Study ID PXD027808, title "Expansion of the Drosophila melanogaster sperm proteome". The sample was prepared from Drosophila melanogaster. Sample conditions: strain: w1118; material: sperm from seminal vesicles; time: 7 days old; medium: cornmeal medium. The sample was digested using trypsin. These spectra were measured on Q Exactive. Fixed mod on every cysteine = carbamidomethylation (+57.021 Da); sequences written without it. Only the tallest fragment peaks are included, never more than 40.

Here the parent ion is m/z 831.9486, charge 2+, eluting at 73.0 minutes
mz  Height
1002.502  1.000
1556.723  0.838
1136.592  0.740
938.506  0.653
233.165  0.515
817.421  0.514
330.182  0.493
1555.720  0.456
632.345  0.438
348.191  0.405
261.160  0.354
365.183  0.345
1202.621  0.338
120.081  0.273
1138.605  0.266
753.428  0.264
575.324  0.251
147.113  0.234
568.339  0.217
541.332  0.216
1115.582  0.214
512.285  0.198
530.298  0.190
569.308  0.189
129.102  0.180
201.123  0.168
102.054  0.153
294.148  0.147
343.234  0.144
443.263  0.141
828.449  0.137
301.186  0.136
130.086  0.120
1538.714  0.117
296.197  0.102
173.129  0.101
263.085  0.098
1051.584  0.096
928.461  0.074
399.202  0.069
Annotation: {"147.113": "y1+ +K", "294.148": "y2+ +M[Oxidation]", "365.183": "y3+ +A", "575.324": "y5+ +PI", "632.345": "y6+ +G", "817.421": "y8+ +GQ", "1002.502": "y10+ +GQ", "1115.582": "y11+ +L", "1202.621": "y12+ +S", "261.160": "b2+ +LF", "348.191": "b3+ +S", "129.102": "y1-H2O+", "130.086": "y1-NH3+", "301.186": "y3-CH4SO+", "753.428": "y8-CH4SO+", "928.461": "y9-NH3+", "938.506": "y10-CH4SO+", "1051.584": "y11-CH4SO+", "330.182": "b3-H2O+", "443.263": "b4-H2O+", "530.298": "b5-H2O+", "233.165": "a2+", "173.129": "int. SL-CO", "201.123": "int. SL", "120.081": "immonium F"}
Candidates, best first:
1) LFSLSLGQGQGPIAM[Oxidation]K [0.99]
Modifications: oxidation on M15
Intensity explained: 66%
Cleavages seen: 11 of 15
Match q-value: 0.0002
Protein: Dynein axonemal heavy chain 7 (Dhc36C, A0A6H2EJG3)
Protein's organism: Drosophila melanogaster
Precursor neutral mass: 1661.883 Da
Residues the ladder does not order: L1-F2, G7-Q8, G9-Q10, P12-I13